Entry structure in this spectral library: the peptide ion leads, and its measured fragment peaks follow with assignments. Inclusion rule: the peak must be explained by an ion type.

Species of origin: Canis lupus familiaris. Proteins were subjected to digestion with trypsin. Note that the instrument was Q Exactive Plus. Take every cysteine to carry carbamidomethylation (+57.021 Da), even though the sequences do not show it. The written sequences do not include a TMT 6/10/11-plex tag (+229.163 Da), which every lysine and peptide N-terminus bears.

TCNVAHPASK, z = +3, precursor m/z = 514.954
110.0715 : 100.0 <immonium H>
141.1021 : 8.4 <internal-PA-CO>
169.0973 : 4.6 <internal-PA>
230.1702 : 41.4 <tag ion>
316.2025 : 7.1 <y4^2>
375.7254 : 5.1 <y5-H2O^2>
376.2744 : 14.4 <y1>
463.3060 : 17.8 <y2>
491.2475 : 3.2 <b2>
534.3447 : 15.4 <y3>
605.2935 : 18.5 <b3>
631.3972 : 36.2 <y4>
676.3622 : 7.6 <a4>
704.3560 : 11.3 <b4>
747.3967 : 5.6 <a5>
775.3998 : 23.7 <b5>
Est. probability: 0.99

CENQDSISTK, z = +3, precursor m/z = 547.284
101.0714 : 4.4 <immonium Q>
102.0552 : 6.0 <immonium E>
230.1700 : 100.0 <tag ion>
362.2047 : 4.0 <a1>
376.2752 : 53.7 <y1>
390.1990 : 16.4 <b1>
477.3240 : 16.4 <y2>
519.2444 : 10.8 <b2>
564.3547 : 47.6 <y3>
633.2836 : 11.9 <b3>
677.4387 : 6.2 <y4>
747.4499 : 3.9 <y5-NH3>
876.3705 : 9.5 <b5>
945.3932 : 9.8 <b6-H2O>
946.3658 : 4.2 <b6-NH3>
963.4055 : 9.7 <b6>
Est. probability: 0.99

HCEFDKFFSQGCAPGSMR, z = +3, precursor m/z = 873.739
110.0716 : 100.0 <immonium H>
112.0869 : 4.3 <immonium R-NH3>
120.0809 : 6.4 <immonium F>
133.0430 : 4.6 <immonium C(cam)>
175.1188 : 18.5 <y1>
230.1700 : 40.2 <tag ion>
242.1132 : 4.0 <internal-PGS>
290.0805 : 3.8 <internal-CE>
306.1595 : 3.0 <y2>
530.2396 : 10.9 <y5-NH3>
547.2650 : 22.0 <y5>
618.3013 : 9.0 <y6>
739.4322 : 2.8 <internal-KFFS>
778.3360 : 4.4 <y7>
835.3567 : 20.4 <y8>
851.4220 : 15.7 <y13^2>
908.9402 : 7.0 <y14^2>
909.4421 : 10.9 <y14^2 M+1>
946.3969 : 3.1 <y9-NH3>
963.4171 : 8.2 <y9>
982.4681 : 8.8 <y15^2>
1038.4730 : 3.3 <y16-NH3^2>
1046.9952 : 12.6 <y16^2>
1050.4465 : 21.3 <y10>
1127.0078 : 25.4 <y17^2>
1197.5148 : 13.2 <y11>
1344.5819 : 7.7 <y12>
Est. probability: 0.90